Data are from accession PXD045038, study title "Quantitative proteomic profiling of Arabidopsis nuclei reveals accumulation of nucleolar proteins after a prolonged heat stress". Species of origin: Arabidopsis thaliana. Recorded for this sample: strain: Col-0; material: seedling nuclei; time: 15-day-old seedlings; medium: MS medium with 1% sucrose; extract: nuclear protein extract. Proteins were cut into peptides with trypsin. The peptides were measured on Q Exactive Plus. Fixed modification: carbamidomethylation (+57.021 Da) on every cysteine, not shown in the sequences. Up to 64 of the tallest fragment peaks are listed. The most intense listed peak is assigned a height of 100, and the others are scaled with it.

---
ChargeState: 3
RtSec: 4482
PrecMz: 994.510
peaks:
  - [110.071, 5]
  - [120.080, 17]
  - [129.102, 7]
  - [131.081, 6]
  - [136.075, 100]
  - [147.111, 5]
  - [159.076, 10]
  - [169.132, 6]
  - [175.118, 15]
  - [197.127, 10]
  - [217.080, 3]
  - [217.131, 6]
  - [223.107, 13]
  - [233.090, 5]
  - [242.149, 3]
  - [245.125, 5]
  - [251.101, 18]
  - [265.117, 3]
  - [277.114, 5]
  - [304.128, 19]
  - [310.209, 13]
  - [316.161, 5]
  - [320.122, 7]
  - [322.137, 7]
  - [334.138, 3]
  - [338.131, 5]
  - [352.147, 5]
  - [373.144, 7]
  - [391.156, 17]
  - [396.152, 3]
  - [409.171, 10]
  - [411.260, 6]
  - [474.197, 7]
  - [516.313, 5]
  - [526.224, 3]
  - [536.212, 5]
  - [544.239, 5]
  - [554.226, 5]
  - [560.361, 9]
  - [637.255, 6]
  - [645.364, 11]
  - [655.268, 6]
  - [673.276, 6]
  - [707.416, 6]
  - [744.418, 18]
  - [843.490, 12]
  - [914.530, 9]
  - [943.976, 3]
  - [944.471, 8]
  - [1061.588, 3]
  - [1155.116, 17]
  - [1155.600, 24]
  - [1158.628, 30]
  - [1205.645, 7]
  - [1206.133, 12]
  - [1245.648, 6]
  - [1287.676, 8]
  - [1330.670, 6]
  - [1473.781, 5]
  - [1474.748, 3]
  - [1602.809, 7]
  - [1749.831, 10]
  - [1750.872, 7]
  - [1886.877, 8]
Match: ASYSYTPVIIHFENNSPFAVVEELVR (firm, 99%)
Modified residues: none; Calculated monoisotopic mass: 2980.4971 Da; Matched intensity: 63%; Cleavages seen: 15 of 25; Order not fixed by the main ion series: A1-S2, P7-I10, H11-F12, N14-P17, E23-V25
Annotated peaks:
- 175.118: y1
- 516.313: y4
- 645.364: y5
- 744.418: y6
- 843.490: y7
- 914.530: y8
- 1061.588: y9
- 1473.781: y13
- 1602.809: y14
- 943.976: y16^2
- 1155.116: y20^2
- 1205.645: y21^2
- 1330.670: y23^2
- 159.076: b2
- 322.137: b3
- 409.171: b4
- 673.276: b6
- 304.128: b3-18
- 391.156: b4-18
- 554.226: b5-18
- 655.268: b6-18
- 131.081: a2
- 169.132: int(PV-28)
- 197.127: int(PV)
- 223.107: int(SY-28)
- 233.090: int(SY-18)
- 251.101: int(SY)
- 265.117: int(YT)
- 334.138: int(SYT-18)
- 352.147: int(SYT)
- 411.260: int(TPVI)
- 110.071: imm H
- 120.080: imm F
- 136.075: imm Y